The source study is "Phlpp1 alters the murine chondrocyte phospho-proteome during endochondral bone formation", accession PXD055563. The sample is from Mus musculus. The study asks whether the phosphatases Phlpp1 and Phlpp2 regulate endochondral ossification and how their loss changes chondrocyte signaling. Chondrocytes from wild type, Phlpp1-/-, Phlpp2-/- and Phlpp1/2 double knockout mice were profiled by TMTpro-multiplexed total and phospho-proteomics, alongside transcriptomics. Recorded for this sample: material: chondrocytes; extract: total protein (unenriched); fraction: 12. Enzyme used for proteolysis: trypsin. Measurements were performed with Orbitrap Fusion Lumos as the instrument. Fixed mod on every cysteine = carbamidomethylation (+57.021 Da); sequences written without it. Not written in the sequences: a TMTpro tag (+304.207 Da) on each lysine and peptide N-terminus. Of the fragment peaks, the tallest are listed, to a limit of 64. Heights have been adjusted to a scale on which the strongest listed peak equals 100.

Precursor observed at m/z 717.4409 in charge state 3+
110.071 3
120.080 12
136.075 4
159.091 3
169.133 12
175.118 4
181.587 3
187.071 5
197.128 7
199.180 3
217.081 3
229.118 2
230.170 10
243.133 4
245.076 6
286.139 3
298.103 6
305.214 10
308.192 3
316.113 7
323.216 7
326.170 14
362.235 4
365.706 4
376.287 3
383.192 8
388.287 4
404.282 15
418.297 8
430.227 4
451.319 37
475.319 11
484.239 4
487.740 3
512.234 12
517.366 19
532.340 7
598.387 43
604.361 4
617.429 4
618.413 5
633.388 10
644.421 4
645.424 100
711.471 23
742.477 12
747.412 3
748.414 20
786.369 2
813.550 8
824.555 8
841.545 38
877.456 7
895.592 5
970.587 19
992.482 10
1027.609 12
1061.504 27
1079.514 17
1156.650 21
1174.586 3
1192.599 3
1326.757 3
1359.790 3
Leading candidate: VLQPVEGEVAILFK [99%]
Modified residues: only the fixed ones | Elemental formula: C89[13C]14H170N18[15N]4O26 | Error: +0.0 ppm | Share of listed intensity explained: 68% | Backbone bonds with an ion: 13 of 13 | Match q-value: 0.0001 | Protein's organism: Mus musculus | Order taken from the database: none
Identified fragments:
| m/z | ion |
|---|---|
| 451.319 | y1 |
| 598.387 | y2 |
| 711.471 | y3 |
| 824.555 | y4 |
| 895.592 | y5 |
| 404.282 | b1 |
| 517.366 | b2 |
| 645.424 | b3 |
| 742.477 | b4 |
| 841.545 | b5 |
| 970.587 | b6 |
| 1027.609 | b7 |
| 1156.650 | b8 |
| 1326.757 | b10 |
| 376.287 | a1 |
| 617.429 | a3 |
| 813.550 | a5 |
| 169.133 | int. PV-CO |
| 187.071 | int. EG |
| 197.128 | int. PV |
| 229.118 | int. VE |
| 286.139 | int. VEG |
| 298.103 | int. EGE-H2O |
| 316.113 | int. EGE |
| 326.170 | int. PVE |
| 383.192 | int. PVEG |
| 512.234 | int. PVEGE |
| 120.080 | immonium F |
| 305.214 | whole tag |